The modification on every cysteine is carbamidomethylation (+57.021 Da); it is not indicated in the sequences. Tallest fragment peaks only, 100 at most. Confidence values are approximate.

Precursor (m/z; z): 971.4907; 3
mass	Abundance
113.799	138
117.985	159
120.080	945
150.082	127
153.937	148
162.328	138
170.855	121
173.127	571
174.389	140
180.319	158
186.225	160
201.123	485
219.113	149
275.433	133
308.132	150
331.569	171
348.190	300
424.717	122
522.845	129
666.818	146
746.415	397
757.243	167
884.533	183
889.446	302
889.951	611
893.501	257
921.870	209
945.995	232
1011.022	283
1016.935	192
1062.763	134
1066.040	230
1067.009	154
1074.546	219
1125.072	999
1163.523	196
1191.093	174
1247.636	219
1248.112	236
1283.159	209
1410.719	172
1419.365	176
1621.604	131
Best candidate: SLFANMTQELGNDVVLTADAIYTNRR, fairly high, 90%
Modified residues: none
Elemental formula: C125H202N36O42S
Monoisotopic mass: 2911.4498 Da
Matched intensity: 57%
Cleavages seen: 9 of 25
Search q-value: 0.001
Precursor neutral mass: 2911.450 Da
Stretches of unproven order: S1-L2, N5-M6, Q8-E9, G11-D13, V14-D19, A20-R26
Assigned peaks: imm. F = 120.080 | a2 = 173.127 | b2 = 201.123 | internal FA = 219.113 | b3 = 348.190 | y13++ = 746.415 | y16++ = 889.446 | y16++ M+1 = 889.951 | y7 = 893.501 | y17++ = 945.995 | y19-NH3++ = 1066.040 | y19++ = 1074.546 | y20++ = 1125.072 | y22++ = 1247.636 | y23++ = 1283.159

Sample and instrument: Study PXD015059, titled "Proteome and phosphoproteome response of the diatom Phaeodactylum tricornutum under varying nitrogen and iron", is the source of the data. Conditions of this sample: organism: Phaeodactylum tricornutum; material: cells. Enzymatic digestion was performed using trypsin. Acquired on LTQ Orbitrap Velos.